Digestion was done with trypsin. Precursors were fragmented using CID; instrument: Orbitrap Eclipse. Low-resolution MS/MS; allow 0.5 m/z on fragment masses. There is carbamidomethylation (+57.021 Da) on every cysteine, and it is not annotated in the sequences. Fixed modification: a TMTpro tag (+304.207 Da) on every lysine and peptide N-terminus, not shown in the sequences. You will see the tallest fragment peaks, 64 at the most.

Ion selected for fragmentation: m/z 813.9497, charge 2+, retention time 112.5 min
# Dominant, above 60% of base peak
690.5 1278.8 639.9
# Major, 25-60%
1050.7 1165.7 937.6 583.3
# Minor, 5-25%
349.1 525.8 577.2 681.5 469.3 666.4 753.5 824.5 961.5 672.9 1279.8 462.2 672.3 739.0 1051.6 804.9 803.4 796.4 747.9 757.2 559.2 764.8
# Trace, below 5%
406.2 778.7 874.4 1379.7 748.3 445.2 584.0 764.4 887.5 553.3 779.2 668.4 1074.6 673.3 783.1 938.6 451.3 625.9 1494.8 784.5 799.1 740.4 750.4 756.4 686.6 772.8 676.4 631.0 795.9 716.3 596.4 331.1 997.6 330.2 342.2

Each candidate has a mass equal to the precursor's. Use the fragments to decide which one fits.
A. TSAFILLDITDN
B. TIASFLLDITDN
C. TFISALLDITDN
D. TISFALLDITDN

C. Matching b and y ions: 13 for A, 13 for B, 19 for C and 15 for D.

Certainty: 0.99
Labelled peaks:
| m/z | ion |
|---|---|
| 331.1 | y3-H2O |
| 349.1 | y3 |
| 406.2 | b1 |
| 445.2 | y4-NH3 |
| 462.2 | y4 |
| 553.3 | b2 |
| 559.2 | y5-H2O |
| 577.2 | y5 |
| 666.4 | b3 |
| 672.3 | y6-H2O |
| 690.5 | y6 |
| 753.5 | b4 |
| 803.4 | y7 |
| 804.9 | parent-H2O^2 |
| 824.5 | b5 |
| 874.4 | y8 |
| 937.6 | b6 |
| 938.6 | b6 M+1 |
| 961.5 | y9 |
| 1050.7 | b7 |
| 1051.6 | b7 M+1 |
| 1074.6 | y10 |
| 1165.7 | b8 |
| 1278.8 | b9 |
| 1279.8 | b9 M+1 |
| 1379.7 | b10 |
| 1494.8 | b11 |